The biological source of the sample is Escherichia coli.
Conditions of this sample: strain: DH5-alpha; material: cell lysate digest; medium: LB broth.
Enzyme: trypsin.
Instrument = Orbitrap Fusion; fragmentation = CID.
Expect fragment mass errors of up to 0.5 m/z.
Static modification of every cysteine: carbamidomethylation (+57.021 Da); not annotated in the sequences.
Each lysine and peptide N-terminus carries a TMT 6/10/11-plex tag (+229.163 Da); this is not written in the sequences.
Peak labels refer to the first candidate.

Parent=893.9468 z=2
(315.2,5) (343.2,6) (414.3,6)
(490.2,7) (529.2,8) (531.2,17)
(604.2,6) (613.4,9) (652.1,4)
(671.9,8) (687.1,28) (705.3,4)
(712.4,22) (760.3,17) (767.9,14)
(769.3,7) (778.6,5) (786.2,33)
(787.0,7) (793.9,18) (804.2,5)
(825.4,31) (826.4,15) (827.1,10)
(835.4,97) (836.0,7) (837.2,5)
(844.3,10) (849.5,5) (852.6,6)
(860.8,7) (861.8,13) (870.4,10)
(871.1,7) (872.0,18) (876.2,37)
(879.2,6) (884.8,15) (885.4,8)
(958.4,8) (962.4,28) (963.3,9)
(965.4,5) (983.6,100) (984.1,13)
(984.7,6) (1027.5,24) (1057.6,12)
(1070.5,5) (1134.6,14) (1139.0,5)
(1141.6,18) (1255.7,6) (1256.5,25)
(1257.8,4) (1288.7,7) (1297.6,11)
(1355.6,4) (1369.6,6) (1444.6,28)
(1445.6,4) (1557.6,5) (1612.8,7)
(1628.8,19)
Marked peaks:
- y5, 531.2
- y7 +ND, 760.3
- y9 +SD, 962.4
- y11 +GD, 1134.6
- y12 +Y, 1297.6
- y13 +F, 1444.6
- b1 +I, 343.2
- b2 +F, 490.2
- b5 +YGD, 825.4
- b7 +SD, 1027.5
- b8 +N, 1141.6
- b9 +D, 1256.5
- b10 +I, 1369.6
- b13 +TAA, 1612.8
- a1, 315.2
- prec-H2O++, 884.8
- b5 13C, 826.4
- y9 13C, 963.3
- y13 13C, 1445.6
Peptide call: IFYGDSDNDITAAR
P(correct): 99%
Mods: only the fixed ones
Monoisotopic mass: 1785.8736 Da
Precursor error: +3.0 ppm
Backbone bonds with an ion: 9 of 13
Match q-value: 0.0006
From protein: Class B acid phosphatase (aphA, P0AE22)
Location: 188-201
Observed mass: 1785.879 Da
Order not fixed by the main ion series: G4-D5, S6-D7, T11-A13